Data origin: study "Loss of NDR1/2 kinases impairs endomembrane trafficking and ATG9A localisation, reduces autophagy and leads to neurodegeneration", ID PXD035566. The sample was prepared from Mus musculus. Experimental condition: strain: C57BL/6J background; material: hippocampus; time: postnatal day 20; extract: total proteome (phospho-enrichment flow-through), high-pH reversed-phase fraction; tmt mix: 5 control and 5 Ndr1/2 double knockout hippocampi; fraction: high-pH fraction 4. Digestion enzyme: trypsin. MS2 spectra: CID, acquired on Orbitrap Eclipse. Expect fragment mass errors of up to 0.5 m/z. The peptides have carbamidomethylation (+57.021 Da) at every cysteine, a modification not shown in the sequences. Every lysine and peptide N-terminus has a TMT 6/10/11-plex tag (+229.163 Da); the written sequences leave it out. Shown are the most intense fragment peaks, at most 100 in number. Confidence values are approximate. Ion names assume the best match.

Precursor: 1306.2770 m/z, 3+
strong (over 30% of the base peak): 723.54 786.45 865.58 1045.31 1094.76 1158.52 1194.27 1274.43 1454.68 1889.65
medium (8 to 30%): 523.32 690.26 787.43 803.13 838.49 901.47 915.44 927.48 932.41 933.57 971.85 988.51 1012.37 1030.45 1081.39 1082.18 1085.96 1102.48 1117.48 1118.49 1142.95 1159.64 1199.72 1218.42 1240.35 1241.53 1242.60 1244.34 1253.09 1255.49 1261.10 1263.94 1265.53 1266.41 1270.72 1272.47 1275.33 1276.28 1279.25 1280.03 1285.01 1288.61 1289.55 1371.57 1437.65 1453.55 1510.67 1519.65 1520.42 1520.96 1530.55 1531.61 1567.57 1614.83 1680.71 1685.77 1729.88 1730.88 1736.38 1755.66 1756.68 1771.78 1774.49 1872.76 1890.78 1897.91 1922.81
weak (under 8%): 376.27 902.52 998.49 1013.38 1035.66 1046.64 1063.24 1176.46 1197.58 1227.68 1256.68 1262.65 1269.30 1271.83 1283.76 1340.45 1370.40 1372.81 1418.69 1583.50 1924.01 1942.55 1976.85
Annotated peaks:
376.27 → y1+
786.45 → y5+
901.47 → y6+
1030.45 → y7+
1117.48 → y8+
1218.42 → y9+
1418.69 → y11+
1519.65 → y12+
1729.88 → y14+
865.58 → y14++
915.44 → y15++
988.51 → y16++
1081.39 → y17++
1194.27 → y19++
1274.43 → y20++
1453.55 → y24++
1583.50 → y26++
1012.37 → b7+
1255.49 → b10+
1370.40 → b11+
1530.55 → b12+
1755.66 → b14+
971.85 → b15++
1045.31 → b16++
1094.76 → b17++
1142.95 → b18++
1199.72 → b19++
1771.78 → b30++
1288.61 → y10-NH3+
1227.68 → a10+
1614.83 → b27++ or y13-H2O+
787.43 → y5+ isotope
902.52 → y6+ isotope
1013.38 → b7+ isotope
1118.49 → y8+ isotope
1256.68 → b10+ isotope
1289.55 → y10-NH3+ isotope
1531.61 → b12+ isotope
1730.88 → y14+ isotope
1756.68 → b14+ isotope
Proposed peptides:
- FCASGPYGGEDCPQWM(ox)VPITISTSEDPNQAK (0.99)
Formula: C164[13C]8H260N40[15N]2O56S3
Monoisotopic mass: 3915.8160 Da
Error: -1.7 ppm
Matched intensity: 48%
Backbone bonds with an ion: 18 of 30
From protein: Puromycin-sensitive aminopeptidase (Npepps, Q11011)
Position in protein: 527-557
Species: Mus musculus
Precursor neutral mass: 3915.809 Da